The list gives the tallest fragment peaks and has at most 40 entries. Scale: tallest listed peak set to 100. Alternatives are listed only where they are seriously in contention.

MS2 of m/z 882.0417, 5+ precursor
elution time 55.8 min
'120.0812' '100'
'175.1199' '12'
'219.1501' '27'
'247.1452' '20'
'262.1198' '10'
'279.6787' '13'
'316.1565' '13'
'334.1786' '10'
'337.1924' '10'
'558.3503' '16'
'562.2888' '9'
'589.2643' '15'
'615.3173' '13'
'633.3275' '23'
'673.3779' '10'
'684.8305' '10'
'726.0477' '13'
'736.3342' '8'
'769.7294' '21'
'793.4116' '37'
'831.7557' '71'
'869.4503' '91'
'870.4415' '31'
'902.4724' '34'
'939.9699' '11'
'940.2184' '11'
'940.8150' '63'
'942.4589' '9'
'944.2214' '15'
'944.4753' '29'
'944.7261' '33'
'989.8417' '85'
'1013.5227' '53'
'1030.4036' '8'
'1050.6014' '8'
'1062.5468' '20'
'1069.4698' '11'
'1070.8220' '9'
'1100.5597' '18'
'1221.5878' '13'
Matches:
* VFSLDAPETFNFAFDVLDAMANETPDRLAIAHVDDAGVRR: 0.90
Calculated mass: 4405.1437 Da
Precursor mass error: +6.4 ppm
Cleavages seen: 18 of 39
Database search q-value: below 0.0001
Protein match: AMP-binding protein (DVU_2250, Q729U8)
Interpreted peaks: {"immonium F": 120.0812, "y24+++": 869.4503, "y27+++": 989.8417, "y23+++": 831.7557, "y26+++": 940.8150, "y28+++": 1013.5227, "y22+++": 793.4116, "y25+++": 902.4724, "y8-NH3": 870.4415, "a2": 219.1501, "b6": 633.3275, "y21+++": 769.7294, "y29+++": 1062.5468, "b2": 247.1452, "y30+++": 1100.5597, "y5": 558.3503, "int. PETFN": 589.2643, "y20+++": 726.0477, "b11": 1221.5878, "b6-H2O": 615.3173, "y5++": 279.6787, "y1": 175.1199, "int. FN": 262.1198, "y6++": 337.1924, "y6": 673.3779, "b3": 334.1786, "b5": 562.2888, "b9-H2O": 942.4589, "int. PETFNF": 736.3342}

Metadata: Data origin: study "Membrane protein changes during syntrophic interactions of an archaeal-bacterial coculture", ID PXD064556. Species in the dataset: Nitratidesulfovibrio vulgaris str. Hildenborough and Methanococcus maripaludis S2. Sample conditions: material: whole cells; medium: CCMA medium, anaerobic, 37 °C; time: stationary phase. Proteolysis: trypsin. The mass spectrometer used was Orbitrap Exploris 480, with HCD as the fragmentation method.